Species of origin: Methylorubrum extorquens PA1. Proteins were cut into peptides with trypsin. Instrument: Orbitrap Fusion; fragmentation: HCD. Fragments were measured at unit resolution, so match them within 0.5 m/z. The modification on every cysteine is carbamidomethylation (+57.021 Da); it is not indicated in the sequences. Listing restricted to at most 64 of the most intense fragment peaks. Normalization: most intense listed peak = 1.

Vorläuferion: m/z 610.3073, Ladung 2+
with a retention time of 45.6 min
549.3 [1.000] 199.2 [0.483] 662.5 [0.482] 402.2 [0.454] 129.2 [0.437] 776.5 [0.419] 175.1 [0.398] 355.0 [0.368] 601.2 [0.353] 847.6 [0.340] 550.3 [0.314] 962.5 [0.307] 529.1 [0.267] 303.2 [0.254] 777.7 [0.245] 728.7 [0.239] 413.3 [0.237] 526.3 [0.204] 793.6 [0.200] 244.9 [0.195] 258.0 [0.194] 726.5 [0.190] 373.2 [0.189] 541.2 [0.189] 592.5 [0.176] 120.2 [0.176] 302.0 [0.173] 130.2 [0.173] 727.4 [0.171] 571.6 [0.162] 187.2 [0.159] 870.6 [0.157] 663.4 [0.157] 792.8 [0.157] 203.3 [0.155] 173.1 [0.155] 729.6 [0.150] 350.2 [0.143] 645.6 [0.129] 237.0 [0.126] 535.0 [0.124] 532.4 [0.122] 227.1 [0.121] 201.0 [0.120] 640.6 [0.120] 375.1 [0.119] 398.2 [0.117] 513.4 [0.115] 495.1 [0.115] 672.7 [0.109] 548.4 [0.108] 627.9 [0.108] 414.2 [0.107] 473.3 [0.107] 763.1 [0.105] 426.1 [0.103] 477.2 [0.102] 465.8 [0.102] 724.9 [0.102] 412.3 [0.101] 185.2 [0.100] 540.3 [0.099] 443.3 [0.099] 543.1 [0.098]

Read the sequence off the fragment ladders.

Precursor (2+) at m/z 610.3073: neutral mass 1218.600 Da.

From the C-terminus, the y series, with water plus one proton (19.018) as its origin:
y1 175.1: +156.1 = R
y2 303.2: +128.1 = K/Q
y3 402.2: +99.0 = V
y4 549.3: +147.1 = F
y5 662.5: +113.2 = L/I
y6 776.5: +114.0 = N
y7 847.6: +71.1 = A
y8 962.5: +114.9 = D
From the end of the y ladder to the whole peptide (MH+): 257.1 = maybe A + W, or C(+57.02) + P, or E + K/Q, or R + T; order not shown

Start at 1.007 (a proton) and follow the b series from the N-terminus:
b(n) 129.2: +128.2 = maybe K/Q, or A + G; order not shown
b(n) 258.0: +128.8 = E
b(n) 373.2: +115.2 = D

Reading, N- to C-terminus: [gap 128.2]EDANLFV(K/Q)R (unresolved stretches are given as masses). Leu and Ile weigh the same, so both are written L.

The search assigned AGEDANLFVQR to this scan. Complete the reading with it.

- AG: calculated 128.059, observed 128.2
Calculated mass 1218.599 Da; observed 1218.600 Da.

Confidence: 99%
Peak identities: [(549.3, "y4"), (662.5, "y5"), (402.2, "y3"), (129.2, "b2"), (776.5, "y6"), (175.1, "y1"), (355.0, "b4-H2O"), (601.2, "precursor-H2O²⁺"), (847.6, "y7"), (550.3, "y4+i"), (962.5, "y8"), (303.2, "y2"), (777.7, "y6+i"), (258.0, "b3"), (373.2, "b4"), (541.2, "b6-NH3"), (120.2, "imm F"), (663.4, "y5+i"), (532.4, "y4-NH3"), (540.3, "b6-H2O")]